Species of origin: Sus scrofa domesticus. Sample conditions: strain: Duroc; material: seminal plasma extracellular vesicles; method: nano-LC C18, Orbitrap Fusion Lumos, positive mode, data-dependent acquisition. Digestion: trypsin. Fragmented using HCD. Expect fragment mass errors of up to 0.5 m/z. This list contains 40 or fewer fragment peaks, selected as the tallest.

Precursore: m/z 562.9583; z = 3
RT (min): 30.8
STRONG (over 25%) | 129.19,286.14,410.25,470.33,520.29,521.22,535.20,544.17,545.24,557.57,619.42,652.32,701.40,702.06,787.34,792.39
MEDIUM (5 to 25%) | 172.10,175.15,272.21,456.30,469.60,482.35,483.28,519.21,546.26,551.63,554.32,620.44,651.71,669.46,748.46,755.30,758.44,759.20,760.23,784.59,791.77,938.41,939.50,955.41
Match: NGNVLREGDLVTM(ox)PR, very strong
Mods: oxidation on M13 | Molecular formula: C69H119N23O24S | Calculated monoisotopic mass: 1685.8519 Da | Mass error: +0.7 ppm | Intensity explained: 36% | Neutral mass: 1685.853 Da | Order not fixed by the main ion series: L5-D9, T12-M13
Fragment matches: 172.10 [b2], 175.15 [y1], 272.21 [y2], 286.14 [b3], 520.29 [y4], 521.22 [y4 13C], 535.20 [b10(2+)], 619.42 [y5], 652.32 [y11(2+)], 701.40 [y12(2+)], 758.44 [y13(2+)], 787.34 [y14(2+)], 955.41 [b9]